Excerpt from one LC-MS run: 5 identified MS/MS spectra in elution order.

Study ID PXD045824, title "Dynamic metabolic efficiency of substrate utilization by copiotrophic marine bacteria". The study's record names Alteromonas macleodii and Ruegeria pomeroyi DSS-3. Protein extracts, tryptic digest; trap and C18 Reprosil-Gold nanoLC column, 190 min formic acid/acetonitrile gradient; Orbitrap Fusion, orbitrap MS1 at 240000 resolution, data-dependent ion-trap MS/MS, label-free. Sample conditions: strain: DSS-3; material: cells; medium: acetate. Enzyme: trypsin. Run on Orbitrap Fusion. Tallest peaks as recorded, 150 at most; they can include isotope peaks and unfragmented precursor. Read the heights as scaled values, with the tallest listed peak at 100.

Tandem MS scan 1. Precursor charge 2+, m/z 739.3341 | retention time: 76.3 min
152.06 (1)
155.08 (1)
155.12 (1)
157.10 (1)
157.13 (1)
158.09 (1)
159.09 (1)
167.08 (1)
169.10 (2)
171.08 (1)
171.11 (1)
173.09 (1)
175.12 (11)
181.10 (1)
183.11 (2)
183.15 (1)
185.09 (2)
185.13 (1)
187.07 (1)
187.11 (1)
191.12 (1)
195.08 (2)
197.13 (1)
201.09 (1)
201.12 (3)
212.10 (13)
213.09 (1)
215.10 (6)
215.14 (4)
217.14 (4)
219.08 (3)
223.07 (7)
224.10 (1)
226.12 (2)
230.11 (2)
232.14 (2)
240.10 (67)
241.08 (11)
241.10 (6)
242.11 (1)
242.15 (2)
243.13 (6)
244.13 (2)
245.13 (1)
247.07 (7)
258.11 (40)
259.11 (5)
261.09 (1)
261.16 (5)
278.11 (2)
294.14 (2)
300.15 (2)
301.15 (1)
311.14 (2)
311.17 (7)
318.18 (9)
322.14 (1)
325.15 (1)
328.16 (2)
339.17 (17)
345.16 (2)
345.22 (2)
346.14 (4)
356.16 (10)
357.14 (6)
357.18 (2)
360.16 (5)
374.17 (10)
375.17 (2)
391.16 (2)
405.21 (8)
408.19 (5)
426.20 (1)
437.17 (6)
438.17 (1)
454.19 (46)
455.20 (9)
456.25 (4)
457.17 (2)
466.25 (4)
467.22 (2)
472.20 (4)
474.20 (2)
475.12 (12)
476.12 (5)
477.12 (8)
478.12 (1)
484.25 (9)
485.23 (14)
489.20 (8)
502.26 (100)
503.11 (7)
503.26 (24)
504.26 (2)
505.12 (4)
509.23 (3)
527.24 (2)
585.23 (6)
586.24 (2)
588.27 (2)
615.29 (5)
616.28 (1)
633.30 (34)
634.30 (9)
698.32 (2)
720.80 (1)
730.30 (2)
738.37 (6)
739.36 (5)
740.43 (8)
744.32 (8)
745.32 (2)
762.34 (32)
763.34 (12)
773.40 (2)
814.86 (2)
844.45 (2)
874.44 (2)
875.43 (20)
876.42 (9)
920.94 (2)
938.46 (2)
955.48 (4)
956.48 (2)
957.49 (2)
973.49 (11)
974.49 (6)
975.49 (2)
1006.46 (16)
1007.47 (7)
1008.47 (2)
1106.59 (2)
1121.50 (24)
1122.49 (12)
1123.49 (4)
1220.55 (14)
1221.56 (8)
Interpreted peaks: 261.16: y2 +NK | 318.18: y3 +G | 405.21: y4 +S | 502.26: y5 +P | 633.30: y6 +M | 762.34: y7 +E | 875.43: y8 +I | 1006.46: y9 +M | 1121.50: y10 +D | 1220.55: y11 +V | 258.11: b2 +EQ | 357.18: b3 +V | 472.20: b4 +D | 244.13: y2-17 | 301.15: y3-17 | 484.25: y5-18 | 485.23: y5-17 | 615.29: y6-18 | 616.28: y6-17 | 744.32: y7-18 | 240.10: b2-18 | 241.08: b2-17 | 339.17: b3-18 | 454.19: b4-18 | 585.23: b5-18 | 698.32: b6-18 | 230.11: a2 | 157.10: internal PS-28 | 167.08: internal PS-18 | 185.09: internal PS | 187.11: internal VD-28 | 215.10: internal VD | 215.14: internal IE-28 | 217.14: internal MI-28 | 219.08: internal DM-28 | 224.10: internal PSG-18 | 242.11: internal PSG | 243.13: internal IE | 245.13: internal MI | 247.07: internal DM | 346.14: internal VDM | 356.16: internal PSGN | 360.16: internal DMI | 474.20: internal QVDM | 489.20: internal DMIE | 241.10: b2-18 13C | 259.11: b2 13C | 455.20: b4-18 13C | 503.26: y5 13C | 504.26: y5 13C2 | 586.24: b5-18 13C | 634.30: y6 13C | 745.32: y7-18 13C | 763.34: y7 13C | 1007.47: y9 13C | 1008.47: y9 13C2 | 1122.49: y10 13C | 1123.49: y10 13C2 | 1221.56: y11 13C
Top hit: EQVDMIEMPSGNK (prob. 0.99)
Modified residues: none | Cleavages seen: 10 of 12 | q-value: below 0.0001 | Residues the ladder does not order: E1-Q2, N12-K13

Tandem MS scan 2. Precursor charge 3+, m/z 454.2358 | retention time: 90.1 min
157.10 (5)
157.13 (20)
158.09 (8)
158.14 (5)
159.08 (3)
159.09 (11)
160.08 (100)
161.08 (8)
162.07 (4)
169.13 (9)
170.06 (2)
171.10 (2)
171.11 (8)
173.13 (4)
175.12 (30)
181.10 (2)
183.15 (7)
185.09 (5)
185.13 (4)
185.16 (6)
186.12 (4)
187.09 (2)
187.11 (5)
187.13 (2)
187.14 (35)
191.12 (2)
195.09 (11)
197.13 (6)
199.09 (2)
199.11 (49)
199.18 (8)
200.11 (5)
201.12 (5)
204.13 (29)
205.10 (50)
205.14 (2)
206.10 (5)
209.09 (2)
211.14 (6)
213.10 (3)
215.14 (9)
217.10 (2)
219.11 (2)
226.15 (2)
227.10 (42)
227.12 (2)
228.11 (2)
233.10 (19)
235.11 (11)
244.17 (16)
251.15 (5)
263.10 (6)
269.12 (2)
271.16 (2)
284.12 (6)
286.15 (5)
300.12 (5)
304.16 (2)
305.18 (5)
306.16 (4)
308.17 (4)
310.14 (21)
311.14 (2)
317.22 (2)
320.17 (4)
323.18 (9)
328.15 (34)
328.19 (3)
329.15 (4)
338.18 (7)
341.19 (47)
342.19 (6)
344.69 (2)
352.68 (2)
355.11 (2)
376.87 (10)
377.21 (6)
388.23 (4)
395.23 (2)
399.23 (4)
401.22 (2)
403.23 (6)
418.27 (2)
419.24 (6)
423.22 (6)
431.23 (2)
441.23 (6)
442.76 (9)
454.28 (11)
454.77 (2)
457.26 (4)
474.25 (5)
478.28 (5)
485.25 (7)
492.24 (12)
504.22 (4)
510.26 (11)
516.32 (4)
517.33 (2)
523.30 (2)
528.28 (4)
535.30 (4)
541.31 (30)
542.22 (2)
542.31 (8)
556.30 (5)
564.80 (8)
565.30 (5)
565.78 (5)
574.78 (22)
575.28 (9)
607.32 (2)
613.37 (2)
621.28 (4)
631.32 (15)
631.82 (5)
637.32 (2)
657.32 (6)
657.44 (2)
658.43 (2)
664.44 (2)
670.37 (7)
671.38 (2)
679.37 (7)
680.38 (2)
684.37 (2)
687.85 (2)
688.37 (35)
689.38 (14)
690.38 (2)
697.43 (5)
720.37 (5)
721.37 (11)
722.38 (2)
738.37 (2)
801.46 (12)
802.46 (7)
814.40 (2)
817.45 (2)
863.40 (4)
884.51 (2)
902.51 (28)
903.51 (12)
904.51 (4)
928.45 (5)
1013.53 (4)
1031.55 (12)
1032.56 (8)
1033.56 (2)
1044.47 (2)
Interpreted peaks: 204.13: y2 +GK | 341.19: y3 +H | 171.10: y3(2+) | 541.31: y5 +SL | 271.16: y5(2+) | 688.37: y6 +F | 344.69: y6(2+) | 801.46: y7 +L | 902.51: y8 +T | 1031.55: y9 +E | 564.80: y10(2+) +P | 376.87: y10(3+) | 233.10: b2 +MT | 186.12: y2-18 | 187.11: y2-17 | 323.18: y3-18 | 523.30: y5-18 | 542.22: b5-18 | 205.10: a2 | 308.17: internal LHG | 310.14: internal TPE-18 | 320.17: internal SLH-18 | 328.15: internal TPE | 338.18: internal SLH | 441.23: internal PETL | 485.25: internal FSLH | 205.14: y2 13C | 206.10: a2 13C | 311.14: internal TPE-18 13C | 329.15: internal TPE 13C | 342.19: y3 13C | 377.21: y10(3+) 13C | 542.31: y5 13C | 565.30: y10(2+) 13C | 689.38: y6 13C | 690.38: y6 13C2 | 802.46: y7 13C | 903.51: y8 13C | 904.51: y8 13C2 | 1032.56: y9 13C | 1033.56: y9 13C2
Top hit: MTPETLFSLHGK (prob. 0.99)
Modified residues: none | Cleavages seen: 8 of 11 | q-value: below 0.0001 | Residues the ladder does not order: M1-T2, S8-L9, G11-K12

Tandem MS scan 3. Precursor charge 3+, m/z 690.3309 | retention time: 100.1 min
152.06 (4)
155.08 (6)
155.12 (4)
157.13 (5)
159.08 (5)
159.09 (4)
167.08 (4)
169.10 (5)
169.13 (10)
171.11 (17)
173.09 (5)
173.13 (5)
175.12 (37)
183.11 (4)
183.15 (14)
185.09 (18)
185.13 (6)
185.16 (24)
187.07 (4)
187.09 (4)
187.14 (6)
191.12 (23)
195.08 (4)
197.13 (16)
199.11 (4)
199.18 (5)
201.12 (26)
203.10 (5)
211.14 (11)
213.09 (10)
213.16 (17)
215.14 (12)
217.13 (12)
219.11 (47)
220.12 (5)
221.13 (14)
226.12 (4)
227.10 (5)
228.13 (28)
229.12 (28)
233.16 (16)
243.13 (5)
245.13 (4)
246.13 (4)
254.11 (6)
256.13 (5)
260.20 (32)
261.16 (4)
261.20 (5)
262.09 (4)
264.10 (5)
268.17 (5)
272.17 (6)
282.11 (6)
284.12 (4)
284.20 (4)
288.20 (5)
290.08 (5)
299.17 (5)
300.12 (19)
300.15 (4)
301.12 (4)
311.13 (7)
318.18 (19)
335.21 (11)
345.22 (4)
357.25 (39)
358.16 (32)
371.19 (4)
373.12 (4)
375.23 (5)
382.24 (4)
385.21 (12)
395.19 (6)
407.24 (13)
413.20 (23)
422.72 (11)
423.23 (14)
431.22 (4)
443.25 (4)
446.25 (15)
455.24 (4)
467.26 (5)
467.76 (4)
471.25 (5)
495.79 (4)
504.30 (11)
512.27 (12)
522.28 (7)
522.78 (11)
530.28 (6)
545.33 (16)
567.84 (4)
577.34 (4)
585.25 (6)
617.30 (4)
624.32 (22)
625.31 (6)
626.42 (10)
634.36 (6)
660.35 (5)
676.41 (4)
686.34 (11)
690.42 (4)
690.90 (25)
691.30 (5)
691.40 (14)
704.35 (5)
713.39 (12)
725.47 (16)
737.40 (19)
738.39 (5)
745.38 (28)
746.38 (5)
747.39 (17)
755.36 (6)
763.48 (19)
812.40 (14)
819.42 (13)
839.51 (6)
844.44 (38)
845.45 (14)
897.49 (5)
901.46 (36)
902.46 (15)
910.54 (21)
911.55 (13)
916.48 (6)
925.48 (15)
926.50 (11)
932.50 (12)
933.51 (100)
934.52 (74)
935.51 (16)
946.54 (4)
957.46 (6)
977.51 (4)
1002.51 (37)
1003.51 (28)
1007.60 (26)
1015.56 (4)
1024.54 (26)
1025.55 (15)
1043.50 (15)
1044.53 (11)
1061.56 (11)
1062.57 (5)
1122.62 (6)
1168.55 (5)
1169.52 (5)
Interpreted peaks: 260.20: y2 +LK | 375.23: y3 +D | 446.25: y4 +A | 545.33: y5 +V | 660.35: y6 +D | 747.39: y7 +S | 844.44: y8 +P | 422.72: y8(2+) | 901.46: y9 +G | 1002.51: y10 +T | 431.22: b4 | 530.28: b5 +V | 617.30: y12-17(2+) | 213.09: b2-18 | 300.12: b3-18 | 413.20: b4-18 | 512.27: b5-18 | 203.10: a2 | 261.20: y2 13C | 301.12: b3-18 13C | 845.45: y8 13C | 902.46: y9 13C | 1003.51: y10 13C
Top hit: ETSLVEC[+57.0215]TFTGPSDVADLK (prob. 0.99)
Modified residues: carbamidomethylation on C7 | Cleavages seen: 11 of 18 | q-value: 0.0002 | Residues the ladder does not order: E1-L4, E6-F9, L18-K19

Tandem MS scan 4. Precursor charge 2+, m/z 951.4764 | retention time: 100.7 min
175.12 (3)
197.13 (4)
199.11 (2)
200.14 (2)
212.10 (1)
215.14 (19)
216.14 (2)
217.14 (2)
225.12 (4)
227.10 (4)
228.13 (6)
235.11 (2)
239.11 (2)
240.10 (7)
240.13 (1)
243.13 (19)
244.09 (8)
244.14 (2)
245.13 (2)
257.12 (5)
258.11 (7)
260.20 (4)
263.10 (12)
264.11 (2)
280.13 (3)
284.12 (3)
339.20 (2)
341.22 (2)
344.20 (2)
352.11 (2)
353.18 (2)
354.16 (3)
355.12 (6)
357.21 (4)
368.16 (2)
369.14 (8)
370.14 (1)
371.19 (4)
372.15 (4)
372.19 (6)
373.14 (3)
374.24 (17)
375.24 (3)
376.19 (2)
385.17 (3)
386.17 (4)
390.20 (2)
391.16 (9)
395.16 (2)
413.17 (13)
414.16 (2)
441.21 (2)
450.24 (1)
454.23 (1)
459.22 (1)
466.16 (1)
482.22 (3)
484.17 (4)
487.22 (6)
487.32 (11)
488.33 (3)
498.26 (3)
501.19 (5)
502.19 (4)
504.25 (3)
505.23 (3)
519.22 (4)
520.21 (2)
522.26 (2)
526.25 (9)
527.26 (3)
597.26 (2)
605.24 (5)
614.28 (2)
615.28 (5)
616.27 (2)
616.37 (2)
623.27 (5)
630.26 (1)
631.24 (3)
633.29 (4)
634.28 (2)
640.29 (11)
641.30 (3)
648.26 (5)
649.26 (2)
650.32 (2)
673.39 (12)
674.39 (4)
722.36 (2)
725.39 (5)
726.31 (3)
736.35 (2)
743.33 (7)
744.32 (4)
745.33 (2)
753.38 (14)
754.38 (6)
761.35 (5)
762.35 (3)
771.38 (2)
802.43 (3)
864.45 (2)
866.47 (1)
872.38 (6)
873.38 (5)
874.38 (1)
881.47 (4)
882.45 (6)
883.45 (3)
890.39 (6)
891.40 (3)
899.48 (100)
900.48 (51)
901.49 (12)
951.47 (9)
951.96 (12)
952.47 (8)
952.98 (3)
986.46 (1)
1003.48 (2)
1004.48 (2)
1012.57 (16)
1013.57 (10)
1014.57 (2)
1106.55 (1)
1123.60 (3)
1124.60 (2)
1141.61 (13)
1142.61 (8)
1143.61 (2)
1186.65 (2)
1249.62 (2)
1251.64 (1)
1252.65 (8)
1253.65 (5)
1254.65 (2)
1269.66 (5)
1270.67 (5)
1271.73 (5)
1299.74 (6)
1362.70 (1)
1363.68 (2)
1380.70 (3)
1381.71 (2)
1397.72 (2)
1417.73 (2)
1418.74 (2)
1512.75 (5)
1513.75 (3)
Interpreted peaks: 260.20: y2 +IK | 374.24: y3 +N | 487.32: y4 +I | 616.37: y5 +E | 673.39: y6 +G | 802.43: y7 +E | 899.48: y8 +P | 450.24: y8(2+) | 1012.57: y9 +I | 1141.61: y10 +E | 1269.66: y11 +Q | 1397.72: y12 +Q | 1512.75: y13 +D | 243.13: b2 +EL | 390.20: b3 +F | 505.23: b4 +D | 633.29: b5 +Q | 761.35: b6 +Q | 890.39: b7 +E | 1003.48: b8 +I | 357.21: y3-17 | 881.47: y8-18 | 882.45: y8-17 | 1123.60: y10-18 | 1252.65: y11-17 | 1380.70: y12-17 | 225.12: b2-18 | 372.19: b3-18 | 487.22: b4-18 | 615.28: b5-18 | 743.33: b6-18 | 744.32: b6-17 | 872.38: b7-18 | 215.14: a2 | 199.11: internal PE-28 | 200.14: internal IN-28 | 227.10: internal PE | 228.13: internal IN | 235.11: internal FD-28 | 240.10: internal QE-18 | 244.09: internal DQ | 257.12: internal QQ | 258.11: internal QE | 263.10: internal FD | 284.12: internal PEG | 341.22: internal INI | 353.18: internal QEI-18 | 368.16: internal QQE-18 | 371.19: internal QEI | 372.15: internal DQQ | 376.19: internal LFD | 386.17: internal QQE | 391.16: internal FDQ | 413.17: internal PEGE | 504.25: internal LFDQ | 519.22: internal FDQQ | 526.25: internal PEGEI | 640.29: internal PEGEIN | 216.14: a2 13C | 244.14: b2 13C | 264.11: internal FD 13C | 375.24: y3 13C | 488.33: y4 13C | 641.30: internal PEGEIN 13C | 674.39: y6 13C | 745.33: b6-17 13C | 762.35: b6 13C | 873.38: b7-18 13C | 874.38: b7-18 13C2 | 883.45: y8-17 13C | 891.40: b7 13C | 900.48: y8 13C | 901.49: y8 13C2 | 1004.48: b8 13C | 1013.57: y9 13C | 1014.57: y9 13C2 | 1124.60: y10-18 13C | 1142.61: y10 13C | 1143.61: y10 13C2 | 1253.65: y11-17 13C | 1254.65: y11-17 13C2 | 1270.67: y11 13C | 1381.71: y12-17 13C | 1513.75: y13 13C
Top hit: ELFDQQEIPEGEINIK (prob. 0.99)
Modified residues: none | Cleavages seen: 13 of 15 | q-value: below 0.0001 | Residues the ladder does not order: E1-L2, I15-K16

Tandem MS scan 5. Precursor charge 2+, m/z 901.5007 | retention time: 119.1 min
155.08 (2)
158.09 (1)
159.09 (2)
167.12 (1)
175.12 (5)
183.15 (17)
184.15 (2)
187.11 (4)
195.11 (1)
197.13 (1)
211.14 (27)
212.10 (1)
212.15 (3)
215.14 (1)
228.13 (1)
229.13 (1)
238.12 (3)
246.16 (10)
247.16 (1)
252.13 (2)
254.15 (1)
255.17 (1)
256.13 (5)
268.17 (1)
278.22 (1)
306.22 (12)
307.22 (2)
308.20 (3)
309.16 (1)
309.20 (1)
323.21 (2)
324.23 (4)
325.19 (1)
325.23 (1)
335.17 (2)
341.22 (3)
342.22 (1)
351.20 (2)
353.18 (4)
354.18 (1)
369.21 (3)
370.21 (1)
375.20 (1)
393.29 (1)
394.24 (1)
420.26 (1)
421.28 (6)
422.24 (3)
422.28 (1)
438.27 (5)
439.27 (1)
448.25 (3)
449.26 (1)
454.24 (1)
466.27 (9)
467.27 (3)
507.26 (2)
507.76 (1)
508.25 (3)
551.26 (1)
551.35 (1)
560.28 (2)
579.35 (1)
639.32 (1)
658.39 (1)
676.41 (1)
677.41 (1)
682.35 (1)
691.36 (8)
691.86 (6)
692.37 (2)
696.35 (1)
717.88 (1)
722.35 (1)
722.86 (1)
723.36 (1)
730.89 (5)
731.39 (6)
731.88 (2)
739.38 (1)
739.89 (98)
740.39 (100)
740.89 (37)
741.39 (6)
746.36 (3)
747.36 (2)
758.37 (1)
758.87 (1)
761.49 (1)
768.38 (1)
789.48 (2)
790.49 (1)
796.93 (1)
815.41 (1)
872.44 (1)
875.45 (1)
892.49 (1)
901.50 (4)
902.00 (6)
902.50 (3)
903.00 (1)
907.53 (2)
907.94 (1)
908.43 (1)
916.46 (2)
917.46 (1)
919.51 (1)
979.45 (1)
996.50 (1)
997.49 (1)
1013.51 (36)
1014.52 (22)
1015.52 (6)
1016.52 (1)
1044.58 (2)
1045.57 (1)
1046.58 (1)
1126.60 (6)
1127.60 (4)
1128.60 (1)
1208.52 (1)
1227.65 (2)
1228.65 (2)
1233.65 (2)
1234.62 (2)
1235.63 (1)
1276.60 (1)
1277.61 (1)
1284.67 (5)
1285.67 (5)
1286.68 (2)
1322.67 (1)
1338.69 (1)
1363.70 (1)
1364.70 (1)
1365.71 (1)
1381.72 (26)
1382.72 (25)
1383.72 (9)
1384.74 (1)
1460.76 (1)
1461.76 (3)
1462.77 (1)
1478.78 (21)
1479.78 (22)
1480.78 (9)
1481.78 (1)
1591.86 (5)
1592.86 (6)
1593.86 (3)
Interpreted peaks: 175.12: y1 +R | 246.16: y2 +A | 375.20: y3 +E | 560.28: y5 +NA | 746.36: y6 +W | 916.46: y8 +GL | 1013.51: y9 +P | 507.26: y9(2+) | 1126.60: y10 +L | 1227.65: y11 +T | 1284.67: y12 +G | 1381.72: y13 +P | 691.36: y13(2+) | 1478.78: y14 +P | 739.89: y14(2+) | 1591.86: y15 +L | 211.14: b2 +LP | 324.23: b3 +L | 421.28: b4 +P | 676.41: b7 +PGT | 789.48: b8 +L | 158.09: y1-17 | 229.13: y2-17 | 1363.70: y13-18 | 1364.70: y13-17 | 682.35: y13-18(2+) | 1460.76: y14-18 | 1461.76: y14-17 | 730.89: y14-18(2+) | 306.22: b3-18 | 658.39: b7-18 | 183.15: a2 | 393.29: a4 | 761.49: a8 | 892.49: precursor-18(2+) | 901.50: precursor(2+) | 155.08: internal PG | 167.12: internal PP-28 | 195.11: internal PP | 197.13: internal TL-18 | 215.14: internal TL | 238.12: internal PGT-18 | 252.13: internal PPG | 256.13: internal PGT | 268.17: internal LPG | 308.20: internal PLP | 353.18: internal PPGT | 369.21: internal PGTL | 454.24: internal PGLW | 466.27: internal PPGTL | 639.32: internal PGLWNA | 159.09: Imm-W | 184.15: a2 13C | 212.15: b2 13C | 247.16: y2 13C | 307.22: b3-18 13C | 309.20: internal PLP 13C | 325.23: b3 13C | 354.18: internal PPGT 13C | 422.28: b4 13C | 467.27: internal PPGTL 13C | 507.76: y9(2+) 13C | 677.41: b7 13C | 691.86: y13(2+) 13C | 692.37: y13(2+) 13C2 | 731.39: y14-18(2+) 13C | 731.88: y14-18(2+) 13C2 | 740.39: y14(2+) 13C | 740.89: y14(2+) 13C2 | 741.39: y14(2+) 13C3 | 747.36: y6 13C | 902.00: precursor(2+) 13C | 902.50: precursor(2+) 13C2 | 903.00: precursor(2+) 13C3 | 917.46: y8 13C | 1014.52: y9 13C | 1015.52: y9 13C2 | 1016.52: y9 13C3 | 1127.60: y10 13C | 1128.60: y10 13C2 | 1228.65: y11 13C | 1285.67: y12 13C | 1286.68: y12 13C2 | 1365.71: y13-17 13C | 1382.72: y13 13C | 1383.72: y13 13C2 | 1462.77: y14-17 13C | 1479.78: y14 13C | 1480.78: y14 13C2 | 1481.78: y14 13C3 | 1592.86: y15 13C | 1593.86: y15 13C2
Top hit: LPLPPGTLPGLWNAEAR (prob. 0.99)
Modified residues: none | Cleavages seen: 13 of 16 | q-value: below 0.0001 | Residues the ladder does not order: L1-P2, G10-L11, N13-A14